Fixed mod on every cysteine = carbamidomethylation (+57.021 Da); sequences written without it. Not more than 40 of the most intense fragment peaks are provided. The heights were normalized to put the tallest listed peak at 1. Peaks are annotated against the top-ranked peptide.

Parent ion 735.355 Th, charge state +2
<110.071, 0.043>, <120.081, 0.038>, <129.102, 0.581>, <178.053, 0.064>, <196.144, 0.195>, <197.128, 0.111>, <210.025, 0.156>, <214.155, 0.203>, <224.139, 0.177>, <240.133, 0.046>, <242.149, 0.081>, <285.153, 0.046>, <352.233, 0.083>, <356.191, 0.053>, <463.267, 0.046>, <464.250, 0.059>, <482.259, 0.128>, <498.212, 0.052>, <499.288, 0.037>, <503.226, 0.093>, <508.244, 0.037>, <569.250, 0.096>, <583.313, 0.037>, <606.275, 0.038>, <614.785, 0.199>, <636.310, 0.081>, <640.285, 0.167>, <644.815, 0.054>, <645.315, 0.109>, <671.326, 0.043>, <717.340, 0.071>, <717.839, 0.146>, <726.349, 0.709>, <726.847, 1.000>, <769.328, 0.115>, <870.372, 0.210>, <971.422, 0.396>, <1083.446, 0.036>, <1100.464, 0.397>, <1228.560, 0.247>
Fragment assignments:
498.212	y3
569.250	y4
640.285	y5
769.328	y6
870.372	y7
971.422	y8
1100.464	y9
1228.560	y10
614.785	y10²⁺
671.326	y11²⁺
242.149	b2
499.288	b4
644.815	b11²⁺
1083.446	y9-NH3
606.275	y10-NH3²⁺
224.139	b2-H2O
352.233	b3-H2O
482.259	b4-NH3
583.313	b5-NH3
636.310	b11-NH3²⁺
214.155	a2
726.349	precursor-H2O²⁺
726.847	precursor-NH3²⁺
Sequence: QLKETTEAACRY, 0.99
Mods: only the fixed ones
Elemental formula: C61H100N18O22S
Theoretical neutral mass: 1468.6980 Da
Explained intensity: 71%
Bonds covered: 10 of 11
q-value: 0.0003
Protein's organism: Homo sapiens

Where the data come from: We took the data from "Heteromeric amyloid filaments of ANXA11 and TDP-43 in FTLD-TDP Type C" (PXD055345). Derived from Homo sapiens. Experimental condition: material: prefrontal cortex, sarkosyl-insoluble filament extract; clinical group: FTLD-TDP type C; extract: sarkosyl-insoluble, chymotrypsin digest; fraction: 1. Protease used: chymotrypsin. For these measurements the instrument was Q Exactive Plus and fragmentation was done by HCD.